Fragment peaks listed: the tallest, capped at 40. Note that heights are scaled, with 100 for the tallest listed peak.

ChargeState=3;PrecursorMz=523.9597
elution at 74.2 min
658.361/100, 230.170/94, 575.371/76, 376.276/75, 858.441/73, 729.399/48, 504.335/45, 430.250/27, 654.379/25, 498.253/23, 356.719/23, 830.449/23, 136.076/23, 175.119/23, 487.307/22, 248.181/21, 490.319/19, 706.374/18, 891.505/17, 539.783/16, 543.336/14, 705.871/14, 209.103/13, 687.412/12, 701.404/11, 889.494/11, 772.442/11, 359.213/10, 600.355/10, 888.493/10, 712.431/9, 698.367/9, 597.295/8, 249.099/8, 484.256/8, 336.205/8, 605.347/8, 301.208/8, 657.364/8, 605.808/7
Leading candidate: (tmt)-AELDAEHAQK(tmt)
Conf.: near certain, 99%
Elemental formula: C62[13C]8H114N16[15N]2O22; Mass error: +0.5 ppm; Cleavages seen: 9 of 9; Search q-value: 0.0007; Precursor neutral mass: 1568.857 Da
Identified fragments: 209.103 [internal HA], 230.170 [whole tag], 301.208 [b1+], 356.719 [y4++], 376.276 [y1+], 430.250 [b2+], 487.307 [y2-NH3+], 498.253 [b7++], 504.335 [y2+], 543.336 [b3+], 575.371 [y3+], 658.361 [b4+], 701.404 [a5+], 712.431 [y4+], 729.399 [b5+], 830.449 [a6+], 858.441 [b6+]

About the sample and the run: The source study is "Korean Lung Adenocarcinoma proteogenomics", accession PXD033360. The analysed material came from Homo sapiens. The enzyme used for digestion was trypsin. Precursors were fragmented using HCD; instrument: Q Exactive.